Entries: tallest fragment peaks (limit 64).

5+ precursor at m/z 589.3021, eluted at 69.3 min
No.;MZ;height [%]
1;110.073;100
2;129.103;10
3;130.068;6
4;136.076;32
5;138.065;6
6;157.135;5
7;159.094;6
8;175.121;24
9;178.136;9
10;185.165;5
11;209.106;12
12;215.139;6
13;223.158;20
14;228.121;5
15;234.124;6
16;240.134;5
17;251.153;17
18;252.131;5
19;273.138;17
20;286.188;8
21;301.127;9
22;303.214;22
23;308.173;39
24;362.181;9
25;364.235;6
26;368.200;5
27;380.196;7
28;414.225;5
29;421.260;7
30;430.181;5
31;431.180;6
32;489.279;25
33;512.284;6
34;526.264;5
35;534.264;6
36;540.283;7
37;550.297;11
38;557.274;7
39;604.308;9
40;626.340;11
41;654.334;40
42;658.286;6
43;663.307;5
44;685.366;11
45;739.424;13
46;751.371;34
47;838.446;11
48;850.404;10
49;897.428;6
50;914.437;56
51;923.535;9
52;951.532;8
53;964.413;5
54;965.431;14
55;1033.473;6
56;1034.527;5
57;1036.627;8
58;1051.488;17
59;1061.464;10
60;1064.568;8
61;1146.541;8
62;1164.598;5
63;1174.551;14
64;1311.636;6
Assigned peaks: [(175.121, "y1 +R"), (303.214, "y2 +K"), (489.279, "y4 +GE"), (604.308, "y5 +D"), (751.371, "y6 +F"), (914.437, "y7 +Y"), (1051.488, "y8 +H"), (1164.598, "y9 +L"), (308.173, "b3 +VAH"), (421.260, "b4 +I"), (550.297, "b5 +E"), (286.188, "y2-NH3"), (897.428, "y7-NH3"), (1033.473, "y8-H2O"), (1311.636, "b23-H2O++"), (223.158, "internal HI-CO"), (251.153, "internal HI"), (362.181, "internal HIE-H2O"), (364.235, "internal LLH"), (380.196, "internal HIE"), (654.334, "internal PNRTAN"), (110.073, "immonium H"), (136.076, "immonium Y")]
Putative peptide: VAHIEYDPNRTANIALLHYFDGEKR (prob. 90%)
Calculated mass: 2941.4835 Da; Explained intensity: 61%; Protein: Large ribosomal subunit protein uL2 (rplB, Q8NT05)

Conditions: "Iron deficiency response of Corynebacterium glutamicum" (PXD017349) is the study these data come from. The sample material stems from Corynebacterium glutamicum ATCC 13032. The sample: strain: ATCC 13032; genotype: wild type; material: cells; medium: glucose minimal medium; time: late exponential phase; treatment: regular iron; dose: 36 µM iron. Peptides were produced with trypsin as the protease. For these measurements the instrument was TripleTOF 6600.